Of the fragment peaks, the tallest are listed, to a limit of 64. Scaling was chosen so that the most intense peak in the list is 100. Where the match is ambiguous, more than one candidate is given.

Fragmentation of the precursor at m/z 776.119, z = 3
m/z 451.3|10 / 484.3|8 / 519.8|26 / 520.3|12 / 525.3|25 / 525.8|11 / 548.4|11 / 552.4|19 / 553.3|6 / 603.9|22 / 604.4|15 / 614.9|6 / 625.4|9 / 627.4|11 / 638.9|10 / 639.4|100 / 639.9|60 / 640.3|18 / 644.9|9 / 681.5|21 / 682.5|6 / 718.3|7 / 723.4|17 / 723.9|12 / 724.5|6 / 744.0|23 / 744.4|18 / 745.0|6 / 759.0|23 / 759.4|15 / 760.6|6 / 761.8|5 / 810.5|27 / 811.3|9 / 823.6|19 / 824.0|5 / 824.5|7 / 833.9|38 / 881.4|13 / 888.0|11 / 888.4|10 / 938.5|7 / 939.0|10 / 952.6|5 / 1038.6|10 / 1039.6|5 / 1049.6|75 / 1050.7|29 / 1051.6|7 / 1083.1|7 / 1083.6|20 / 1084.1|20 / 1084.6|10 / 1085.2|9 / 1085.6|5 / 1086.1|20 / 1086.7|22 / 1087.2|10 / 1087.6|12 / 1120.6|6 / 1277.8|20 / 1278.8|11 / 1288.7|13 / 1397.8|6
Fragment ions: y1 = 451.3, y2 = 552.4, y3 = 681.5, y4 = 810.5, y5 = 881.4, y6 = 952.6, y7 = 1049.6, y7(2+) = 525.3, y8 = 1120.6, y10 = 1288.7, y10(2+) = 644.9, b3(2+) = 484.3, b4 = 1038.6, b4(2+) = 519.8, b6(2+) = 603.9, b7 = 1277.8, b7(2+) = 639.4, b9(2+) = 723.4, b10(2+) = 759.0, b11(2+) = 823.6, b12(2+) = 888.0, b13(2+) = 939.0, y2 isotope = 553.3, y3 isotope = 682.5, y4 isotope = 811.3, b4 isotope = 1039.6, y7 isotope = 1050.7, b7 isotope = 1278.8
Likeliest peptide: [TMTpro]-K[TMTpro]TEAPAAPAAQ[Deamidated]ETK[TMTpro] 99%
Mods: a TMTpro tag on the N-terminus, a TMTpro tag on K1, deamidation on Q11 and a TMTpro tag on K14; Share of listed intensity explained: 54%; Cleavages seen: 10 of 13

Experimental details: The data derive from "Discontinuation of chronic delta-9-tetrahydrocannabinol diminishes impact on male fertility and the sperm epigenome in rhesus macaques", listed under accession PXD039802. Origin (species): Macaca mulatta. The sample: run type: fraction series; material: seminal fluid; mixed conditions: pre-THC, moderate THC, heavy THC and post-discontinuation samples plus pooled reference. Proteins were subjected to digestion with trypsin. The measurements were made on Orbitrap Fusion. Fragment masses are of low resolution, good to about 0.5 m/z.